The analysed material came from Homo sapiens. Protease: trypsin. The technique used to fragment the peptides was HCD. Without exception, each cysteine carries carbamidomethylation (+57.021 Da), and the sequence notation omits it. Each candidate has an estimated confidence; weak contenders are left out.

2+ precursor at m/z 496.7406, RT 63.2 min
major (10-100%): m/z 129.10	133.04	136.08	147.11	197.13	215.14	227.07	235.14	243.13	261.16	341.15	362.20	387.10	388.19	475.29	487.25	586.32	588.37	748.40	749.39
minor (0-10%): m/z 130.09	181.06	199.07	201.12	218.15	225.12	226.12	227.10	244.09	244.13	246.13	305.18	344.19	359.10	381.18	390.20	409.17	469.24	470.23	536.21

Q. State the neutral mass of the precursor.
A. The m/z less the proton mass (1.00728), all multiplied by 2, is 991.467 Da.

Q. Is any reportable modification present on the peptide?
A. No.

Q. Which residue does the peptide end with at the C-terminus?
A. Lysine (K)

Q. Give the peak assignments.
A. [(129.10, "y1-H2O"), (130.09, "y1-NH3"), (133.04, "Imm-C(cam)"), (147.11, "y1"), (201.12, "y2-NH3"), (218.15, "y2"), (227.07, "b2-H2O"), (305.18, "y3"), (344.19, "y4-H2O"), (362.20, "y4"), (387.10, "b3-H2O"), (475.29, "y5"), (588.37, "y6"), (748.40, "y7")]

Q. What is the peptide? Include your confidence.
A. EDCLLGSAK
Certainty: very high